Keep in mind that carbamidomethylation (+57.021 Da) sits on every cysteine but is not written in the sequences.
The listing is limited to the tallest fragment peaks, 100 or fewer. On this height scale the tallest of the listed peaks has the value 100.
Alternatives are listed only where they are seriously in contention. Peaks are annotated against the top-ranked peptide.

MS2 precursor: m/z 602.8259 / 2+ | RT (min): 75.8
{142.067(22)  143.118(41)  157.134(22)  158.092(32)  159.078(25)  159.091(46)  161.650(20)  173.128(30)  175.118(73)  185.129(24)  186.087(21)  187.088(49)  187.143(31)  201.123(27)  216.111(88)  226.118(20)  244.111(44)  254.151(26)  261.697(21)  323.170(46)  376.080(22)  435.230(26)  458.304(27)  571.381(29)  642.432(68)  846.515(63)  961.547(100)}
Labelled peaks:
| m/z | ion |
|---|---|
| 157.134 | internal-AL-CO |
| 158.092 | y1-NH3 |
| 159.091 | imm W |
| 175.118 | y1 |
| 185.129 | internal-AL |
| 216.111 | a2 |
| 244.111 | b2 |
| 458.304 | y4 |
| 642.432 | y6 |
| 846.515 | y8 |
| 961.547 | y9 |
Candidate peptides: {"GWDGFALALVR": "99%"}
Mods: none; Formula: C57H85N15O14; Calculated monoisotopic mass: 1203.6400 Da; Error: -2.3 ppm; Share of listed intensity explained: 56%; Bond coverage: 5 of 10; Source protein: Catechol O-methyltransferase (Rv0187, O07431); Protein's organism: Mycobacterium tuberculosis; Measured neutral mass: 1203.637 Da; Order not fixed by the main ion series: G1-W2, G4-F5, A6-L7, A8-V10

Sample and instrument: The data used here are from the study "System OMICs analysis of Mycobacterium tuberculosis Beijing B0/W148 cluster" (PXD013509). Sample species: Mycobacterium tuberculosis. Conditions of this sample: material: cells; medium: Middlebrook 7H9 with OADC; extract: whole-cell lysate, in-gel trypsin digest. Digestion was done with trypsin. Tandem mass spectra were obtained on Q Exactive.